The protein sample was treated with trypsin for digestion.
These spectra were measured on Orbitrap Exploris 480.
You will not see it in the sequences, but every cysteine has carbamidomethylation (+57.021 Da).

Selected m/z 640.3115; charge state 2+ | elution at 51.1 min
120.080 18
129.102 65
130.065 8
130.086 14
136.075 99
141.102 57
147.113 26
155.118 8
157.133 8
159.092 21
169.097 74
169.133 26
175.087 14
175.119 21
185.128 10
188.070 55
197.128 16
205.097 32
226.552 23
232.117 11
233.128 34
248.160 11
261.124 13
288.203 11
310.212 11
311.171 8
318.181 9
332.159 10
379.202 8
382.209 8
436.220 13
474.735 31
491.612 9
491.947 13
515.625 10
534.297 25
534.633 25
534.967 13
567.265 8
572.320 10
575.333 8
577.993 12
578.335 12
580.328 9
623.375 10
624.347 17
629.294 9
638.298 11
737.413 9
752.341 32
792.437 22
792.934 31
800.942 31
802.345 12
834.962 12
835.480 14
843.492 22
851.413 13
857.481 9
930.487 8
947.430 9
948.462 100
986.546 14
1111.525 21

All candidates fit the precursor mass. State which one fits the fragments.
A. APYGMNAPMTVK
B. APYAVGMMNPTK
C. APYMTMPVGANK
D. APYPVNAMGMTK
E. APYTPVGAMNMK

D = APYPVNAMGMTK. b and y ions matched to peaks: 8 for A, 7 for B, 6 for C, 13 for D and 6 for E.

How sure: 0.99
Peak annotations: 129.10 -> y1-H2O, 130.09 -> y1-NH3, 136.08 -> Imm-Y, 141.10 -> a2, 147.11 -> y1, 169.10 -> b2, 248.16 -> y2, 311.17 -> internal PVN, 332.16 -> b3, 379.20 -> y3, 382.21 -> internal PVNA, 436.22 -> y4, 474.74 -> y9++, 567.27 -> y5, 638.30 -> y6, 752.34 -> y7, 851.41 -> y8, 948.46 -> y9, 1111.53 -> y10